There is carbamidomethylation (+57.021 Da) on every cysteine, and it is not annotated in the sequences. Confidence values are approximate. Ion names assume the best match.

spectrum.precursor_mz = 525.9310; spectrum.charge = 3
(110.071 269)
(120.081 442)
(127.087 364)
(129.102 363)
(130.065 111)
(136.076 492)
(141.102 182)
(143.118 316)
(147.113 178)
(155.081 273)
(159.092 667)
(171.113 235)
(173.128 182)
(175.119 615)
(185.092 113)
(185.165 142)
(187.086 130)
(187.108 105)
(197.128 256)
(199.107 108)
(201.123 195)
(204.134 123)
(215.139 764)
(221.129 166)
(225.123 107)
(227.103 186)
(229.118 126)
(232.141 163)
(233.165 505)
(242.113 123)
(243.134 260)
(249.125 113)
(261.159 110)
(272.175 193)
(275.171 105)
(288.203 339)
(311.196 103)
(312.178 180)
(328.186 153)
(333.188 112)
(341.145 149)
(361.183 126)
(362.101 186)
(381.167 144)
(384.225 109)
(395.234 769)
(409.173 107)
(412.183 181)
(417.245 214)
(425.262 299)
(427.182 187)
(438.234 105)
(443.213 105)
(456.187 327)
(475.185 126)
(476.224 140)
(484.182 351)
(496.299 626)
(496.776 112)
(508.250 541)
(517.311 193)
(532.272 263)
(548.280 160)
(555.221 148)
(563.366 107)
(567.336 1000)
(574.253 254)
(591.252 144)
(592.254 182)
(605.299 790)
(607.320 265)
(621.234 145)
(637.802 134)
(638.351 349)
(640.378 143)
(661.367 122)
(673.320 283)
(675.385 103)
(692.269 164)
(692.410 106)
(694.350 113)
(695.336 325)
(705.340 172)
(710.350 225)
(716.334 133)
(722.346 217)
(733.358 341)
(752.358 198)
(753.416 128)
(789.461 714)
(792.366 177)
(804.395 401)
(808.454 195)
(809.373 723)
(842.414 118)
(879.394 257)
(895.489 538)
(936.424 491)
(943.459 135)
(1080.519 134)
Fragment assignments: y1 (175.119) | y3 (333.188) | y5 (548.280) | y6 (605.299) | y7 (733.358) | y8 (804.395) | b3 (362.101) | b4 (475.185) | b5 (574.253) | b6 (673.320) | y7-NH3 (716.334)
Suggested sequence: MDDIVVVAQGSQASR (confidence 90%)
Mods: none
Monoisotopic mass: 1574.7723 Da
Explained intensity: 13%
Protein match: BLOC-1-related complex subunit 5 (Borcs5, Q9D920)

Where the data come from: Species sampled: Mus musculus. Recorded for this sample: strain: Min6; material: pancreatic beta cell line cells; treatment: anti-Flag pull-down; extract: Flag immunoprecipitation eluate. Digestion enzyme: trypsin. These are HCD spectra acquired on Orbitrap Fusion Lumos.